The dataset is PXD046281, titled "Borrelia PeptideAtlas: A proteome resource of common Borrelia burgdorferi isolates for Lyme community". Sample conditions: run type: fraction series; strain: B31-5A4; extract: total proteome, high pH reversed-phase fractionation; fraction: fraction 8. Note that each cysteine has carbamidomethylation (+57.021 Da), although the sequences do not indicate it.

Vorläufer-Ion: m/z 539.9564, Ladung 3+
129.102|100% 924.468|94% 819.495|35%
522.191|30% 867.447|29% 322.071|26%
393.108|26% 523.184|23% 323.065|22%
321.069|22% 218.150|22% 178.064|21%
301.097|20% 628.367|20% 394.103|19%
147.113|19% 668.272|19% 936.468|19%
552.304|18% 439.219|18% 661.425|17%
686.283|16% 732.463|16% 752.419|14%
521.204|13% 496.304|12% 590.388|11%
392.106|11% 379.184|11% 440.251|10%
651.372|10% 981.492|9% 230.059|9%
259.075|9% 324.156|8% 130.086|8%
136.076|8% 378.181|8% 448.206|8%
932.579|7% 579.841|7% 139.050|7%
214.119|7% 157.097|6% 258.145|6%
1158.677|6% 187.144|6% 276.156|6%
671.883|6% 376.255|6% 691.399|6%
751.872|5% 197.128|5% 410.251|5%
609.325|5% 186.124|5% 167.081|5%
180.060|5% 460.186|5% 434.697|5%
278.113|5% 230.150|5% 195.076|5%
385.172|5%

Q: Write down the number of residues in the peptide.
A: A total of 14 residues.

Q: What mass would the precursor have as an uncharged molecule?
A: Mass (neutral) 1616.847 Da, computed as (m/z − 1.00728) × 3.

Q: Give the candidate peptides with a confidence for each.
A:
#1 (+42.01)-E(-18.01)ITVKVGDTVLYEK | highly likely, 90%

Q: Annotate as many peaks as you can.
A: {"y1-H2O": 129.102, "y1-NH3": 130.086, "imm(Y)": 136.076, "y1": 147.113, "y2-H2O": 258.145, "y2": 276.156, "y3": 439.219, "y4": 552.304, "y5": 651.372, "y6": 752.419, "y7": 867.447, "y8": 924.468}

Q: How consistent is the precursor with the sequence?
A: Error in ppm: -11.6 (calculated m/z 539.9627).

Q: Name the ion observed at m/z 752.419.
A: m/z 752.419 corresponds to y6, i.e. the last 6 residues (TVLYEK), charge 1+.

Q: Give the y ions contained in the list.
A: y1, y2, y3, y4, y5, y6, y7 and y8.